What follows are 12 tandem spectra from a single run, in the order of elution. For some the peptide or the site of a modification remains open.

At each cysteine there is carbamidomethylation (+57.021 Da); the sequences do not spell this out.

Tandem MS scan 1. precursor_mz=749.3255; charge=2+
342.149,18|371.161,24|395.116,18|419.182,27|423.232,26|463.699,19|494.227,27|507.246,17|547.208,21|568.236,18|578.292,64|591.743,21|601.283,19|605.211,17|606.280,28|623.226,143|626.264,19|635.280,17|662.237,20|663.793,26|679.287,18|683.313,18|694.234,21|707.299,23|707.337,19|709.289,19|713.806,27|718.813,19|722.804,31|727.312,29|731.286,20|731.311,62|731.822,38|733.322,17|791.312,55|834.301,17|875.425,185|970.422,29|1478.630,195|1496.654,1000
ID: DLSPDAPAEASTSGR + an aluminium ion in place of three protons (+23.958 Da) (site open)
Confidence in the match: 0.40
Identified fragments:
| m/z | ion |
|---|---|
| 395.116 | int SPD(al)A |
| 507.246 | y5 |
| 578.292 | y6 |
| 591.743 | y12^2 |
| 605.211 | b6-18 |
| 623.226 | b6 |
| 626.264 | y13-18^2 |
| 635.280 | y13^2 |
| 707.337 | y7 |
| 791.312 | b8 |
| 875.425 | y9 |

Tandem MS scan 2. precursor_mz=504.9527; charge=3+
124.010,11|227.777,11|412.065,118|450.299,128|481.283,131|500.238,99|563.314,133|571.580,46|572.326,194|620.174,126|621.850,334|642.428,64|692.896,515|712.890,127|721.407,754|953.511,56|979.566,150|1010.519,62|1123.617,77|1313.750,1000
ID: AGAAVEDRTPLLATK
Confidence in the match: 0.90
Identified fragments:
| m/z | ion |
|---|---|
| 563.314 | y10-18^2 |
| 572.326 | y10^2 |
| 642.428 | y6 |
| 692.896 | y13^2 |
| 712.890 | y14-17^2 |
| 721.407 | y14^2 |
| 1313.750 | y12 |

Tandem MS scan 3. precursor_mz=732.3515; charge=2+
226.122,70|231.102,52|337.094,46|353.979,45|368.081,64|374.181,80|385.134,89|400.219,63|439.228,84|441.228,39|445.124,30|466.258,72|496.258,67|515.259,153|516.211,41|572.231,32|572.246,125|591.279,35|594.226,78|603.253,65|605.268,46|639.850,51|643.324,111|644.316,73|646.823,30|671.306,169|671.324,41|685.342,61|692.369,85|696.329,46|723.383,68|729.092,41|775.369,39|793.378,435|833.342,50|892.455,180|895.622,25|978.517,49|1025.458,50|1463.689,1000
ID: TEGFHVPAGETYR
Confidence in the match: 0.99
Identified fragments:
| m/z | ion |
|---|---|
| 231.102 | b2 |
| 439.228 | y3 |
| 515.259 | y9^2 |
| 572.246 | b5 |
| 671.306 | b6 |
| 696.329 | y6 |
| 775.369 | y7-18 |
| 793.378 | y7 |
| 892.455 | y8 |
| 1025.458 | b10 |
| 1463.689 | precursor |

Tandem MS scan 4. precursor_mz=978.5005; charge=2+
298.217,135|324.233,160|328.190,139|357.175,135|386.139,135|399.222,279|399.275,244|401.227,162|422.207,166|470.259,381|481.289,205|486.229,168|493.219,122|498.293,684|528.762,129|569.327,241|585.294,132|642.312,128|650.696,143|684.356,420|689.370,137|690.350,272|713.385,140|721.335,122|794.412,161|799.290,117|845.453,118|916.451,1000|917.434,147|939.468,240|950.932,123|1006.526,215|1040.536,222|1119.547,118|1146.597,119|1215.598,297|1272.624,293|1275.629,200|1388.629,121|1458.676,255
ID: VVVEAAN(deam)GPTTPEGDMVLR
Confidence in the match: 0.85
Identified fragments:
| m/z | ion |
|---|---|
| 298.217 | b3 |
| 357.175 | int GPTT |
| 399.222 | int VVEA |
| 498.293 | b5 |
| 569.327 | b6 |
| 684.356 | b7 |
| 690.350 | y6 |
| 721.335 | y14-17^2 |
| 916.451 | y8 |
| 939.468 | b10 |
| 1040.536 | b11 |
| 1119.547 | b12-18 |
| 1215.598 | y11 |
| 1272.624 | y12 |
| 1458.676 | y14 |

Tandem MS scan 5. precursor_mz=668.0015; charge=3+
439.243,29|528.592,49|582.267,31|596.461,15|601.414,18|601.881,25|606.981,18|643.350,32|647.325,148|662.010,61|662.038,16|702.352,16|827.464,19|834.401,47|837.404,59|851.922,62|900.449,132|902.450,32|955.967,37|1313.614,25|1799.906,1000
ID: not identified

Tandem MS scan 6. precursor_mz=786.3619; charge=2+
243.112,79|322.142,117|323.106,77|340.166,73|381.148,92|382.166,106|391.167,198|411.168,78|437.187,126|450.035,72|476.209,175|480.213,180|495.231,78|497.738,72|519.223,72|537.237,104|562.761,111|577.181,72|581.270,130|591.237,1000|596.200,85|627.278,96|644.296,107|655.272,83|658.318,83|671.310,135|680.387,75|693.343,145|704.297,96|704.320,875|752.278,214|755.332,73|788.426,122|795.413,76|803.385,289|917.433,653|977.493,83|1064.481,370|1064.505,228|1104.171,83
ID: NATGYFNVLN(deam)DEGR with an M+1 precursor
Confidence in the match: 0.45
Alternatives: N(deam)ATGYFNVLN(deam)DEGR, 0.45
The 1 Da shift has two readings: isotope or deamidation.
Identified fragments, assuming the first:
| m/z | ion |
|---|---|
| 322.142 | int TGY |
| 476.209 | y4 |
| 591.237 | y5 |
| 704.320 | y6 |
| 803.385 | y7 |
| 917.433 | y8 |
| 1064.505 | y9 |

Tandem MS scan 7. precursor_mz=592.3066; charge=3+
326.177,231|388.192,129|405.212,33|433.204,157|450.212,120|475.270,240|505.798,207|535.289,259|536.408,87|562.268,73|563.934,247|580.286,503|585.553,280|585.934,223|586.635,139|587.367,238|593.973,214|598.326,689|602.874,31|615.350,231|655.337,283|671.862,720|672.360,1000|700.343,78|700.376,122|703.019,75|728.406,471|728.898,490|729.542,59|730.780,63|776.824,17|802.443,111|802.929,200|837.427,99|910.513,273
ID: N(deam)GFLFGEVPIN(deam)GQPRK
Confidence in the match: 0.65
Alternatives: N(deam)GFLFGEVPINGQ(deam)PRK, 0.10
Positional isomers that this scan does not fully resolve.
Identified fragments, assuming the first:
| m/z | ion |
|---|---|
| 405.212 | a4 |
| 433.204 | b4 |
| 562.268 | b5-18 |
| 580.286 | b5 |
| 586.635 | precursor-17^3 |
| 598.326 | y11^2 |
| 671.862 | y12^2 |
| 672.360 | y12^2 iso1 |
| 700.376 | y6 |
| 728.406 | y13^2 |
| 910.513 | y8 |

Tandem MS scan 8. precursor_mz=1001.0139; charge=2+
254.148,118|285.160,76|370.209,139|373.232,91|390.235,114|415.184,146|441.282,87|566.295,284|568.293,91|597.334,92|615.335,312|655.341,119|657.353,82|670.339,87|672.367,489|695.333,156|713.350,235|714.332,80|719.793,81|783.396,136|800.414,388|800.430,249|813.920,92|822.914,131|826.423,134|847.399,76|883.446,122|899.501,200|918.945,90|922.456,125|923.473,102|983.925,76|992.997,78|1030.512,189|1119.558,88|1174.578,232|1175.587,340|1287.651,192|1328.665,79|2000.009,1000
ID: GVGAALDELGSMVQGPQGSVK with an M+1 precursor
Confidence in the match: 0.99
Identified fragments:
| m/z | ion |
|---|---|
| 285.160 | b4 |
| 390.235 | y4 |
| 415.184 | int DELG |
| 566.295 | b7-18 |
| 597.334 | y6-18 |
| 615.335 | y6 |
| 655.341 | y7-17 |
| 672.367 | y7 |
| 695.333 | b8-18 |
| 713.350 | b8 |
| 783.396 | y8-17 |
| 800.430 | y8 |
| 813.920 | y16-18^2 |
| 822.914 | y16^2 |
| 826.423 | b9 |
| 883.446 | b10 |
| 899.501 | y9 |
| 922.456 | y19^2 |
| 1174.578 | y12 |
| 1175.587 | y12 iso1 |
| 1287.651 | y13 |
| 1328.665 | b14 |
| 2000.009 | precursor |

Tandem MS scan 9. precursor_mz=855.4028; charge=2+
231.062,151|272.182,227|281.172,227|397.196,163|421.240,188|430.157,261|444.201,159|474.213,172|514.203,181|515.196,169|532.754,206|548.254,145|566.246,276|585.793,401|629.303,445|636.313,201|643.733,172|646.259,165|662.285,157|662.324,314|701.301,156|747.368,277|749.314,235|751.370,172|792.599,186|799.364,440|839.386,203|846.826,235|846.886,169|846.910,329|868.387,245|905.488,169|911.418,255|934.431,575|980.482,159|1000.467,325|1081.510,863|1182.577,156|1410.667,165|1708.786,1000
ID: LWN(deam)DVFNASQDMLR
Confidence in the match: 0.40
Identified fragments:
| m/z | ion |
|---|---|
| 532.754 | y9-17^2 |
| 629.303 | b5 |
| 662.324 | y5 |
| 846.886 | precursor-17^2 |
| 934.431 | y8 |
| 1081.510 | y9 |

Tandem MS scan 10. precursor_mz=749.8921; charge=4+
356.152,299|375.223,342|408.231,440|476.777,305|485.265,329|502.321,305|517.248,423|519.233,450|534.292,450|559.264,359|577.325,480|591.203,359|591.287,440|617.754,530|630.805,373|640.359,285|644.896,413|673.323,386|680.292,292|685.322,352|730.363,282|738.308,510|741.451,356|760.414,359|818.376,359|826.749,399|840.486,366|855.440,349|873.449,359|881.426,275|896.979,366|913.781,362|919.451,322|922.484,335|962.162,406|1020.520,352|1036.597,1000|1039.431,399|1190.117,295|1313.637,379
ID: LKVCKENESDAAIEEVLDAHLEELIK with an M+1 precursor
Confidence in the match: 0.55
Identified fragments:
| m/z | ion |
|---|---|
| 476.777 | y8^2 |
| 502.321 | y4 |
| 534.292 | y9^2 |
| 640.359 | y11^2 |
| 673.323 | b12^2 |
| 760.414 | y13-18^2 |
| 855.440 | b7-17 |
| 896.979 | y16^2 |

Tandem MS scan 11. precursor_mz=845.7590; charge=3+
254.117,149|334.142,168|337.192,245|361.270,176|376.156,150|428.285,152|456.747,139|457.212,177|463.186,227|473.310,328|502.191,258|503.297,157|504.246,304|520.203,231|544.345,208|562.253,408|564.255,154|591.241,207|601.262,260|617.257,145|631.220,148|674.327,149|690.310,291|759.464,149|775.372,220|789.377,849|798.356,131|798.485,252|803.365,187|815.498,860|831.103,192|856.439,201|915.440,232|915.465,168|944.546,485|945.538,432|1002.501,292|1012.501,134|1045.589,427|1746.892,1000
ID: DAFEVQVPSMGESITEGTIANVLK
Confidence in the match: 0.90
Identified fragments:
| m/z | ion |
|---|---|
| 334.142 | b3 |
| 463.186 | b4 |
| 473.310 | y4 |
| 504.246 | int FEVQ |
| 544.345 | y5 |
| 562.253 | b5 |
| 690.310 | b6 |
| 789.377 | b7 |
| 798.485 | y8-17 |
| 815.498 | y8 |
| 944.546 | y9 |
| 1045.589 | y10 |
| 1746.892 | y17 |

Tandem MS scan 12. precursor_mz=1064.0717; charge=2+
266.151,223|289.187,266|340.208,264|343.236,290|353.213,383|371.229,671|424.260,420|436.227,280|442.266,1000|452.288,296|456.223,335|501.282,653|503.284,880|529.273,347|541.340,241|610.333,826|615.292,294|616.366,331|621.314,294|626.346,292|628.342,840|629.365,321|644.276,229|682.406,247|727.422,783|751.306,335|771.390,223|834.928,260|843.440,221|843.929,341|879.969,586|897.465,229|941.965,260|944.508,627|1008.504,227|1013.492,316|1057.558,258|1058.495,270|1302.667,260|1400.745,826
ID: VVTAAWVN(deam)DLLAQELDQLK
Confidence in the match: 0.85
Identified fragments:
| m/z | ion |
|---|---|
| 343.236 | a4 |
| 353.213 | b4-18 |
| 371.229 | b4 |
| 424.260 | b5-18 |
| 442.266 | b5 |
| 503.284 | y4 |
| 610.333 | b6-18 |
| 616.366 | y5 |
| 628.342 | b6 |
| 727.422 | b7 |
| 834.928 | y14-17^2 |
| 843.440 | y14^2 |
| 944.508 | y8 |
| 1400.745 | y12 |

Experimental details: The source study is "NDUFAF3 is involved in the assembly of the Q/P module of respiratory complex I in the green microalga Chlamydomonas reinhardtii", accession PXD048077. Sampled organism(s): Chlamydomonas reinhardtii. The study asks how mitochondrial complex I, including the ferredoxin bridge and carbonic anhydrase domain, is assembled in Chlamydomonas reinhardtii, focusing on the assembly factor NDUFAF3. Mitochondria from a strain with C-terminally 3xFLAG-tagged NDUFAF3 were used for anti-FLAG immunoprecipitations, compared with wild-type mitochondria. Protein G immunoprecipitations with or without TYKY antibodies were also run, and interacting proteins were identified by mass spectrometry. Digestion was done with trypsin. The peptides were measured on Q Exactive.